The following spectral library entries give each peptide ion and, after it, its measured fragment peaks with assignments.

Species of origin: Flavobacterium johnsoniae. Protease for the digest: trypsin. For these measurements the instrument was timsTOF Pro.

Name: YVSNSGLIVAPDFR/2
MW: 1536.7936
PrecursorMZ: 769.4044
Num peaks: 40
258.141 7
322.189 8 y2
350.170 8 b3
390.137 9
419.206 7 y3-H2O
459.221 8
473.283 22
499.697 6
534.254 10
534.270 35 y4
591.255 9
601.231 8
605.306 57 y5
616.770 8
629.329 13 y12-H2O^2
638.335 13 y12^2
662.327 7
671.366 12
704.317 7 b7-NH3
704.372 100 y6
705.344 7
722.344 7
771.385 15
817.448 28 y7
919.459 7
919.480 24
933.501 12 b9
937.127 12
960.459 10
966.141 7
987.544 7
987.569 15 y9
1004.557 8 b10
1035.529 7
1074.586 16 y10
1188.625 7 y11
1275.670 13 y12
1276.698 8
1277.667 10
1538.813 17
Probability correct: 0.99